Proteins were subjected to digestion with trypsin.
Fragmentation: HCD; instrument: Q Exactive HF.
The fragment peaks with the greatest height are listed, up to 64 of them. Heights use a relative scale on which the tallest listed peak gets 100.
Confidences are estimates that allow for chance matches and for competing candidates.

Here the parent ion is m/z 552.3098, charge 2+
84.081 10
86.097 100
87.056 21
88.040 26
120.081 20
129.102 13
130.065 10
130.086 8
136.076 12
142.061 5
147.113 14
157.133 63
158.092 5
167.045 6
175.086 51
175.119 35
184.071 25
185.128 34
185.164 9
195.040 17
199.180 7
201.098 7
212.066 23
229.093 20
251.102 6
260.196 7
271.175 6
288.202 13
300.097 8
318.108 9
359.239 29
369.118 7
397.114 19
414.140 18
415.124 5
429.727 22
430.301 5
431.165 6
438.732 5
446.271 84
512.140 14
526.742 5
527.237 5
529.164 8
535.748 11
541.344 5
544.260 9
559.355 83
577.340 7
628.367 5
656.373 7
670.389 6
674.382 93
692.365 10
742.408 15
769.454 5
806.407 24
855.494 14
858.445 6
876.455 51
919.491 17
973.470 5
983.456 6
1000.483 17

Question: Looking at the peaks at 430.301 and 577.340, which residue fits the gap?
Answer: The gap amounts to 147.039; the matching residue is methionine (M) with oxidation at residue mass 147.035.

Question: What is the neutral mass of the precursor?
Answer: First m/z − 1.00728, then × 2: 1102.605 Da.

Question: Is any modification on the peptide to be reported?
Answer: Yes, namely oxidation on M6.

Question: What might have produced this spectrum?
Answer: ALLNDM[Oxidation]GLIK (confidence 99%)

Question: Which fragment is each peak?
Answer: 147.113 y1, 260.196 y2, 430.301 y4, 577.340 y5, 692.365 y6, 806.407 y7, 919.491 y8, 185.128 b2, 129.102 y1-H2O, 130.086 y1-NH3, 628.367 y6-CH4SO, 742.408 y7-CH4SO, 855.494 y8-CH4SO, 157.133 a2, 84.081 K-NH3 immonium, 86.097 L/I immonium, 87.056 N immonium, 88.040 D immonium

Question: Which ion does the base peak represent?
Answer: m/z 86.097 is L/I immonium: the immonium ion of leucine or isoleucine.

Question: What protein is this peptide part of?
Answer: 4-hydroxy-tetrahydrodipicolinate synthase (dapA, D8DWI3), residues 259 to 268.

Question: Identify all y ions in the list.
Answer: y1, y2, y4, y5, y6, y7 and y8.

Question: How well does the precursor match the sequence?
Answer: theoretical_mz=552.3101; error=-0.5 ppm.